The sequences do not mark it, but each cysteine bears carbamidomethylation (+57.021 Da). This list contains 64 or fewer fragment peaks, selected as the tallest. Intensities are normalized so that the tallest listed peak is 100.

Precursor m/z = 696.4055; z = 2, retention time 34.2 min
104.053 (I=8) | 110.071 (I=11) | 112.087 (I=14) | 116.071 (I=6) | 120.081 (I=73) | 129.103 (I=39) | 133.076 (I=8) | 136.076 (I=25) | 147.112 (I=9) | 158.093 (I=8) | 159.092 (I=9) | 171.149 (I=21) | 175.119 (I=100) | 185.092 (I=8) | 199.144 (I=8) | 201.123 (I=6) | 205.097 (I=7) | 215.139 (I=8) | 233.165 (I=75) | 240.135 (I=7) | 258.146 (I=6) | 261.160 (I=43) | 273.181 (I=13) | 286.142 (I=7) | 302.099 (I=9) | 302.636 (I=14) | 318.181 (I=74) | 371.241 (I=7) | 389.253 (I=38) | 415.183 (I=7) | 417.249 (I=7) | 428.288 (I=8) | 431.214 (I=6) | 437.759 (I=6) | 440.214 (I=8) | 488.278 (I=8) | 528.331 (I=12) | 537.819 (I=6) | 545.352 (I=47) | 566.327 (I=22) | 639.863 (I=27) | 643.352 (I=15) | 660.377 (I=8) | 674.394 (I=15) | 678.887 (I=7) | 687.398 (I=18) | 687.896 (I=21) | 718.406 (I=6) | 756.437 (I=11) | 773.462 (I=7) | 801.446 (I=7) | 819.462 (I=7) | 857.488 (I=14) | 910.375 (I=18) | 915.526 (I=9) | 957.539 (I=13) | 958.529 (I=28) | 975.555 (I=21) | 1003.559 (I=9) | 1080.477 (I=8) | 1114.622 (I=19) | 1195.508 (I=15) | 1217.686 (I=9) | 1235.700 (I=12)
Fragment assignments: no assignments
Top candidate: not identified
Precursor neutral mass: 1390.796 Da

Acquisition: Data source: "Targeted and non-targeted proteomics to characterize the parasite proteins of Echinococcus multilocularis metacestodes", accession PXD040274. Sample: Echinococcus multilocularis. Sample details: material: metacestode vesicle tissue; method: nanoLC C18, Q Exactive, data-dependent label-free. Enzyme used for proteolysis: trypsin. Fragmentation mode: HCD.